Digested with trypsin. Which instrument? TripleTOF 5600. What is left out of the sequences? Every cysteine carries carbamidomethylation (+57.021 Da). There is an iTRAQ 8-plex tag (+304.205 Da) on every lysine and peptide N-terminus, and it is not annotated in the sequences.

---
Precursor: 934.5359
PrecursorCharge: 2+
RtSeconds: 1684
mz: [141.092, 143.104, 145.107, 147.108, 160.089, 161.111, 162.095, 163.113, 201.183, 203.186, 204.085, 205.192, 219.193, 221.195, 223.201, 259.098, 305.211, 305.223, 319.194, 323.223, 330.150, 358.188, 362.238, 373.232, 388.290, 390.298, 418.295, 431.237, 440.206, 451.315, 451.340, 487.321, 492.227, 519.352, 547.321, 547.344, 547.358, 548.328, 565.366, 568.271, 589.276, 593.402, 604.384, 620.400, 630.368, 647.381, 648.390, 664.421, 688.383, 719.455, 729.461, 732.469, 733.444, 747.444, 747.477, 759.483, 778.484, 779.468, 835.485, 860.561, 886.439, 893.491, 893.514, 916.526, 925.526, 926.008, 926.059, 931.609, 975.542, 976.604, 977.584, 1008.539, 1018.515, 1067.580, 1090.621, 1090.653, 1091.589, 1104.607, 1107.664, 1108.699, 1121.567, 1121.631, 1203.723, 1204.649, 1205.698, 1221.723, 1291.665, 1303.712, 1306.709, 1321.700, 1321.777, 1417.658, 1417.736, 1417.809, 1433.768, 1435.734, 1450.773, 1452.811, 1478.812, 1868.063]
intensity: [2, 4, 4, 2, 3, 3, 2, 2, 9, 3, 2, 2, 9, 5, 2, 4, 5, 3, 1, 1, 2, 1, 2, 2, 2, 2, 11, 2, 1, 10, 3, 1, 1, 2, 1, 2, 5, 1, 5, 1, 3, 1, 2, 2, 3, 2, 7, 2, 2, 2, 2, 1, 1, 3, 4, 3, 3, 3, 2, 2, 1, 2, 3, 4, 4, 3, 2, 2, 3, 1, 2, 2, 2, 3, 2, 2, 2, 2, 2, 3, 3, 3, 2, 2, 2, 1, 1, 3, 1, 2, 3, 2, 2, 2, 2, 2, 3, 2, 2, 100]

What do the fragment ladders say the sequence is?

The precursor has m/z 934.5359 and charge 2+, which gives a neutral mass of 1867.057 Da.

The y series is read from the C-terminus and starts from water plus a proton (19.018):
y1 451.315: +432.297 = K(+304.21)
y2 565.366: +114.051 = N
y3 664.421: +99.055 = V
y5 893.491: +229.070 = a gap consistent with D + N
y? 1450.773: +557.282 = an unresolved gap
From the last y ion up to MH+: 417.29 = L/I with the terminal +304.21

For the b series, read from the N-terminus and start from a proton (1.007):
b1 418.295: +417.288 = L/I with the terminal +304.21
b2 547.344: +129.049 = E
b3 648.390: +101.046 = T
b4 747.444: +99.054 = V
b? 1303.712: +556.268 = an unresolved gap
b? 1417.736: +114.024 = N
The last b ion falls 432.32 short of MH+ minus water, which corresponds to K(+304.21)

From b 747.444, y 893.491 and the neutral mass: 228.14 = an unresolved gap

Result: LETV[228.14 Da][229.070 Da]VNK, incomplete where a mass is shown. Each L may be isoleucine.

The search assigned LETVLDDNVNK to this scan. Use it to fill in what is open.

- LD: calculated 228.111, observed 228.14
- DN: calculated 229.070, observed 229.070
Whole peptide: calculated 1867.051 Da, measured 1867.057.

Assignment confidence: 0.99
Fragment annotation: 1868.063 precursor | 418.295 b1 | 451.315 y1 | 648.390 b3 | 565.366 y2 | 925.526 precursor-H2O++ | 1450.773 y10 | 747.444 b4 | 1303.712 b9 | 778.484 y4 | 630.368 b3-H2O | 1121.631 y7 | 926.008 precursor-NH3++ | 1417.736 b10 | 1433.768 y10-NH3 | 547.344 b2 | 620.400 a3 | 1008.539 y6 | 1204.649 b8 | 664.421 y3 | 893.491 y5 | 390.298 a1 | 519.352 a2 | 548.328 y2-NH3